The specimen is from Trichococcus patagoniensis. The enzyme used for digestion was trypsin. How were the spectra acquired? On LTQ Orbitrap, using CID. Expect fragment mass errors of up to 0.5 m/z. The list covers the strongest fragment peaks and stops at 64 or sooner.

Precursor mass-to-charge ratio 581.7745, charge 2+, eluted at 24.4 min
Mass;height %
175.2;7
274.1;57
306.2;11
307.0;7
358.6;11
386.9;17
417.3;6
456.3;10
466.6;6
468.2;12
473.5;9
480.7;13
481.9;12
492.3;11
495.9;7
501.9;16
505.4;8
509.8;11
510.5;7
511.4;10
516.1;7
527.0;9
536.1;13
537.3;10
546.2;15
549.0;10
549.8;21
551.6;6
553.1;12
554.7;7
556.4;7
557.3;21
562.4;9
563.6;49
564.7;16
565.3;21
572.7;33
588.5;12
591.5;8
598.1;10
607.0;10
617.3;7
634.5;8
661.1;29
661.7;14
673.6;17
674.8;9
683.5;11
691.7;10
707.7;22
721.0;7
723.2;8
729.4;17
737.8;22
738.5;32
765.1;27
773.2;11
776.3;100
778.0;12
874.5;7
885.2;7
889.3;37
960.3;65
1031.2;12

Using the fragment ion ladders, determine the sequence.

Since the precursor at m/z 581.7745 has charge 2+, its neutral mass is 1161.534 Da.

y series, C-terminal end first, starting from the mass of water plus a proton (19.018):
y 417.3: +398.3 = residues not identified by this step
y 546.2: +128.9 = E
y 661.1: +114.9 = D
y 776.3: +115.2 = D
y 889.3: +113.0 = L/I
y 960.3: +71.0 = A
y 1031.2: +70.9 = A
Final y -> MH+: 131.3 = M

b series (read from the N-terminus; start 1.007, a proton):
b 274.1: +273.1 = perhaps C(+57.02) + L/I, or S + W (order unknown)
b 386.9: +112.8 = L/I
b 617.3: +230.4 = perhaps D + D, or E + T, or M + V (order unknown)

Result: MAALDDE[398.3 Da], incomplete where a mass is shown. Mass does not tell L from I, so L stands for either.

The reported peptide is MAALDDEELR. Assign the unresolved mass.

Gap 398.3 -> ELR (398.228)
Whole peptide: calculated 1161.534 Da, measured 1161.534.

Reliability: almost certain
Ions assigned: 274.1 b(3), 386.9 b(4), 417.3 y(3), 480.7 y(8)^2, 516.1 y(9)^2, 546.2 y(4), 572.7 precursor-18^2, 617.3 b(6), 661.1 y(5), 776.3 y(6), 889.3 y(7), 960.3 y(8), 1031.2 y(9)